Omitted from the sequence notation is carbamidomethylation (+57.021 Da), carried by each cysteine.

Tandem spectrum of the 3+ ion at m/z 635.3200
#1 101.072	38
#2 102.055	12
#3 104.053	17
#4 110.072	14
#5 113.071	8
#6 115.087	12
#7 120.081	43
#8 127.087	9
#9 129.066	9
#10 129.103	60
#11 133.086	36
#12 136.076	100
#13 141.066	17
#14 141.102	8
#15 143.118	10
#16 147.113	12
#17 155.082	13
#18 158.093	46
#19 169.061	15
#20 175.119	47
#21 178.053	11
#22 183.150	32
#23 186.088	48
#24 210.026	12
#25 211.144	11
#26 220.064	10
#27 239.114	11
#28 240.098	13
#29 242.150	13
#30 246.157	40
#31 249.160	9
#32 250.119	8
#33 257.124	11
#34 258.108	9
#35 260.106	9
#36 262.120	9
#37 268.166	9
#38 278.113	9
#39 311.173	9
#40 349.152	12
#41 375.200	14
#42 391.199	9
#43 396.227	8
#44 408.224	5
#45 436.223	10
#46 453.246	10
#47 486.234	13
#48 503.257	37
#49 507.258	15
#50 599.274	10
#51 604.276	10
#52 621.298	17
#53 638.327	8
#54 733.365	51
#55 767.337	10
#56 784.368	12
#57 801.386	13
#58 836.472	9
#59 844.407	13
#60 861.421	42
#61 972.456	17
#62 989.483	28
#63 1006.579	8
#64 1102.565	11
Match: NAGPIANYLQQVMQEAR at M+1, highly likely
PTMs: none
Calculated monoisotopic mass: 1901.9418 Da
Intensity explained: 71%
Neutral mass: 1902.938 Da (M+1 peak)
Order not shown by the fragments: N1-A2, G3-I5, A6-N7, V12-M13
Assignments:
  101.07 immonium Q
  102.06 immonium E
  104.05 immonium M
  127.09 internal GP-CO
  129.07 internal AG
  136.08 immonium Y
  155.08 internal GP
  158.09 a2
  169.06 b2-NH3
  175.12 y1
  183.15 internal PI-CO
  186.09 b2
  211.14 internal PI
  240.10 internal QE-H2O
  242.15 internal LQ
  246.16 y2
  250.12 internal NY-CO
  257.12 internal QQ
  258.11 internal QE
  260.11 internal MQ
  268.17 internal GPI
  278.11 internal NY
  349.15 internal ANY
  375.20 y3
  391.20 internal NYL
  396.23 internal PIAN
  436.22 b5-NH3
  453.25 b5
  486.23 y4-NH3
  503.26 y4
  507.26 b6-NH3
  621.30 b7-NH3
  638.33 b7
  733.37 y6
  784.37 b8-NH3
  801.39 b8
  844.41 y7-NH3
  861.42 y7
  972.46 y8-NH3
  989.48 y8
  1102.57 y9

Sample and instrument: The sample analysed here came from Homo sapiens. Sample conditions: material: peripheral blood mononuclear cells; treatment: inflammatory stimulation plus dexamethasone; extract: nuclear proteins; method: Q Exactive LC-MS/MS. The proteins were cleaved with trypsin. The data were collected using HCD fragmentation.